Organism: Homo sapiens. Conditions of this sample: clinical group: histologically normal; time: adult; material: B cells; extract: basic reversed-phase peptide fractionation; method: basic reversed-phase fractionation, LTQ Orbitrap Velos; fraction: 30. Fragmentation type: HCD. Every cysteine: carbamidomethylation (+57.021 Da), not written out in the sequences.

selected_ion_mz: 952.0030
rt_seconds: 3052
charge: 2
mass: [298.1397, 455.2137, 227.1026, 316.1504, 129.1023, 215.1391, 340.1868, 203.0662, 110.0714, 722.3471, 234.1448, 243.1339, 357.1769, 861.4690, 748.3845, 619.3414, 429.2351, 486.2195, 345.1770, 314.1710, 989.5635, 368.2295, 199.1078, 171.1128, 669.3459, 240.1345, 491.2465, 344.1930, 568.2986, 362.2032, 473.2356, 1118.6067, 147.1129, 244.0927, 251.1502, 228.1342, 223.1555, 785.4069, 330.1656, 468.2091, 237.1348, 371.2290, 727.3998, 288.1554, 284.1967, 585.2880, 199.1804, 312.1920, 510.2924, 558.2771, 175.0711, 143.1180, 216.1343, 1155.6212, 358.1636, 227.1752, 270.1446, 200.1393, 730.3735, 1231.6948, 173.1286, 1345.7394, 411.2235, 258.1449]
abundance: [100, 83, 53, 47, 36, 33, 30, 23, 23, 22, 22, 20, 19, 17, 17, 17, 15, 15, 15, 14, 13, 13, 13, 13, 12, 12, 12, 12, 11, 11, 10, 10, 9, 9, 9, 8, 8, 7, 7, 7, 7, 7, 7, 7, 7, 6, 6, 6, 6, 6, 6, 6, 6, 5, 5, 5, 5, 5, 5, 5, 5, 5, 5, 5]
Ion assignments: [(147.11, "y1"), (234.14, "y2"), (362.20, "y3"), (491.25, "y4"), (619.34, "y5"), (748.38, "y6"), (861.47, "y7"), (989.56, "y8"), (1118.61, "y9"), (1231.69, "y10"), (1345.74, "y11"), (203.07, "b2"), (316.15, "b3"), (429.24, "b4"), (558.28, "b5"), (785.41, "b7"), (1155.62, "b10"), (129.10, "y1-H2O"), (216.13, "y2-H2O"), (344.19, "y3-H2O"), (345.18, "y3-NH3"), (473.24, "y4-H2O"), (730.37, "y6-H2O"), (298.14, "b3-H2O"), (411.22, "b4-H2O"), (175.07, "a2"), (288.16, "a3"), (199.18, "internal-LL-CO"), (200.14, "internal-NL-CO"), (215.14, "internal-LE-CO"), (227.18, "internal-LL"), (228.13, "internal-NL"), (240.13, "internal-EK-H2O"), (243.13, "internal-LE"), (244.09, "internal-EN"), (258.14, "internal-EK"), (357.18, "internal-LEN"), (371.23, "internal-LEK"), (486.22, "internal-ENLE")]
Candidate: DSLLENLEKIEKEQSK [99%]
Mods: none; Formula: C81H139N21O31; Monoisotopic mass: 1901.9946 Da; Precursor mass error: -1.6 ppm; Explained intensity: 61%; Residues the ladder does not order: D1-S2